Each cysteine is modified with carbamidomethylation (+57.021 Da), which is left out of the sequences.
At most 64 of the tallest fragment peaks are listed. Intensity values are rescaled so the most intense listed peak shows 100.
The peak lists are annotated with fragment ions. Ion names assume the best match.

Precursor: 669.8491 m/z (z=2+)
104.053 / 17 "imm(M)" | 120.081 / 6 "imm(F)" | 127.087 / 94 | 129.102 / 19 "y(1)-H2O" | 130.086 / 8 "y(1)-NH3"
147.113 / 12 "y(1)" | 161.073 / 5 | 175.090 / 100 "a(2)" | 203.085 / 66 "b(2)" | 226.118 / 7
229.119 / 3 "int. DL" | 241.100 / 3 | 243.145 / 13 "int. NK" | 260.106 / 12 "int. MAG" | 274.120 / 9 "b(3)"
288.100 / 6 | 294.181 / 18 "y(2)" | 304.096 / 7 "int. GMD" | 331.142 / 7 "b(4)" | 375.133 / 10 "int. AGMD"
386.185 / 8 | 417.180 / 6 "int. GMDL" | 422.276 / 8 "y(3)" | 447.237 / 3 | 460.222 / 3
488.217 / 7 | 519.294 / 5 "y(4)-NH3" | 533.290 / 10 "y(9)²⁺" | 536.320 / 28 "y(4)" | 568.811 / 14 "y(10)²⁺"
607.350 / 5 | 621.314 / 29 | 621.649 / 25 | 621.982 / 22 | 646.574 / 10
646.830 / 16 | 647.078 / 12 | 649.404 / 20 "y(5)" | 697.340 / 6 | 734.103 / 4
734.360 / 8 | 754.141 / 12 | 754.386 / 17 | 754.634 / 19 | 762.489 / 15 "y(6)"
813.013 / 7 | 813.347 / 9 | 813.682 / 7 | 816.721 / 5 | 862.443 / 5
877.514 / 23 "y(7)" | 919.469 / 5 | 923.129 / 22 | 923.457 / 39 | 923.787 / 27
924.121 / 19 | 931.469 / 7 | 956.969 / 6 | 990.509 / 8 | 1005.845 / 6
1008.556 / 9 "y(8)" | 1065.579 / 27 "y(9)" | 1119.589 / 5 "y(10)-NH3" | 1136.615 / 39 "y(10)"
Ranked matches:
* AMAGMDLINKFK - almost certain
Modified residues: none
Theoretical neutral mass: 1337.6836 Da
Precursor error: +0.1 ppm
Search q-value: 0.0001
Order not shown by the fragments: A1-M2

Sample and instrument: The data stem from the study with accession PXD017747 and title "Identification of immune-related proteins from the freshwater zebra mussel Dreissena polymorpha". The origin of the sample is Dreissena polymorpha. Proteolysis was carried out with trypsin. Spectra from Q Exactive HF.